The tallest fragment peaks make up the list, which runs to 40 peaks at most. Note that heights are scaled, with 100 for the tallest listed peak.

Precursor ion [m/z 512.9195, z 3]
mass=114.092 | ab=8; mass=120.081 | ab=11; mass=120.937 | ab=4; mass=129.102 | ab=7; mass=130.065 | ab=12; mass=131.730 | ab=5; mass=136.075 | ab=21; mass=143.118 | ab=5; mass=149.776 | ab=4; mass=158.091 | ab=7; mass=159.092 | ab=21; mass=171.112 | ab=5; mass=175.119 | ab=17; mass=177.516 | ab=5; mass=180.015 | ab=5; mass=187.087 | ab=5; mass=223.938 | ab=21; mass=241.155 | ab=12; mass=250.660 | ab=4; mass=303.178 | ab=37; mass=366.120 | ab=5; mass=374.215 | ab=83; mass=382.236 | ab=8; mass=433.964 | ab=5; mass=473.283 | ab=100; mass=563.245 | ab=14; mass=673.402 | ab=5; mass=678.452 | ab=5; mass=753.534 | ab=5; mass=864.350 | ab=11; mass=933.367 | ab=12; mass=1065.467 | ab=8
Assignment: KGDDFWDSLVAGAR
Estimated confidence: highly likely
Chemical formula: C68H101N19O22; Calculated monoisotopic mass: 1535.7369 Da; Error: -0.1 ppm; Bonds covered: 6 of 13; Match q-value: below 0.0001; Protein match: DUF87 domain-containing protein (NVIE_016830, A0A060HKE9); Position in protein: 253-266; Species: Nitrososphaera viennensis; Precursor neutral mass: 1535.737 Da; Residues whose order the peaks leave open: K1-F5, W6-D7, S8-L9, G12-A13
Annotation: 120.08 is immonium F, 143.12 is internal VA-CO, 158.09 is y1-NH3, 159.09 is immonium W, 171.11 is internal VA, 175.12 is y1, 303.18 is y3, 374.22 is y4, 473.28 is y5, 563.25 is b5, 673.40 is y7, 864.35 is b7, 933.37 is b8-H2O

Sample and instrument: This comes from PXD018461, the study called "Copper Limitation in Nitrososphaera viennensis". The sample comes from Nitrososphaera viennensis EN76. The sample: strain: EN76; material: cells; treatment: copper limitation (TETA chelator); time: 13 days; extract: TRIzol protein extract. For digestion, trypsin was used. Mass spectrometer used: Q Exactive Plus. Where isotope peaks gave a fragment's charge, it was converted to its singly charged m/z.